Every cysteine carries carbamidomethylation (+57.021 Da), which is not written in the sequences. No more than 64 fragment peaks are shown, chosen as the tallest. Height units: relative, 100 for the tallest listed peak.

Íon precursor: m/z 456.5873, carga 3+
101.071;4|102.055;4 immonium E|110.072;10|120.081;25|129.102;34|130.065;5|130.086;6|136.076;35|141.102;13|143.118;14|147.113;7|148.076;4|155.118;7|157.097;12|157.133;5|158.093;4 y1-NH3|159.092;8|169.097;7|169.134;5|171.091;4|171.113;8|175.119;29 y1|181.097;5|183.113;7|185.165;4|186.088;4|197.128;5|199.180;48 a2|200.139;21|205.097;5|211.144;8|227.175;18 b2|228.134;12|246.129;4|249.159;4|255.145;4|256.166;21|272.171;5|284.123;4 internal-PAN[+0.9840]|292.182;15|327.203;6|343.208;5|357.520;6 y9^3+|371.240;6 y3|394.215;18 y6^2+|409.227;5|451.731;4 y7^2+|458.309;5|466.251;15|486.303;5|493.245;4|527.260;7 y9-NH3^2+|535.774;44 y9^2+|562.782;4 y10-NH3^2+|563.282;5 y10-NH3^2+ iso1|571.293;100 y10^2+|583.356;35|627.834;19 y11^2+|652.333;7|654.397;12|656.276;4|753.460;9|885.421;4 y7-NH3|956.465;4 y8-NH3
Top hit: IIAPAN[+0.9840]MERPVR [high]
Formula: C59H102N18O17S
Monoisotopic mass: 1366.7391 Da
Precursor error: +0.7 ppm
Bond coverage: 7 of 11
Observed mass: 1366.740 Da
Order not shown by the fragments: P4-A5, M7-R9, P10-V11

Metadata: Sample species: Homo sapiens. Sample details: material: peripheral blood mononuclear cell nuclear extract; treatment: none (nuclear proteome); extract: nuclear extract, FASP digest; method: label-free, UPS2 spike-in. Digestion enzyme: trypsin. Fragmented by HCD.